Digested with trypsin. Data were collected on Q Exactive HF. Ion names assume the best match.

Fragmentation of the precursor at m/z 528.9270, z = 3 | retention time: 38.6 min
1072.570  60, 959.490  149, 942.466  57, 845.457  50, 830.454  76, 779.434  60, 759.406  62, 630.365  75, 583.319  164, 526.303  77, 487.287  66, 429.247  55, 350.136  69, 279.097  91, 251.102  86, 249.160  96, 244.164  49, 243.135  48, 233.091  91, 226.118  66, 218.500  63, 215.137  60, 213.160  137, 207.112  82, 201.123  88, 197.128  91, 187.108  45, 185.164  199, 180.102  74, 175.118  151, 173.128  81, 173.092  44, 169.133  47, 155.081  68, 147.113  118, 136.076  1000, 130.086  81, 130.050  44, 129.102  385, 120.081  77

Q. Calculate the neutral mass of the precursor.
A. The expression (m/z − 1.00728) × 3 evaluates to 1583.759 Da.

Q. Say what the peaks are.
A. Imm-Y at 136.076, y1 at 175.118, internal-LE-CO at 215.137, internal-LE at 243.135, a2 at 251.102, b2 at 279.097, b3 at 350.136, y5 at 630.365, y6 at 759.406, y7 at 830.454, y8-NH3 at 942.466, y8 at 959.490, y9 at 1072.570

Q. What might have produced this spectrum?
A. YDAYLEAENKVNR (99%)

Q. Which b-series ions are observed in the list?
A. b2 and b3.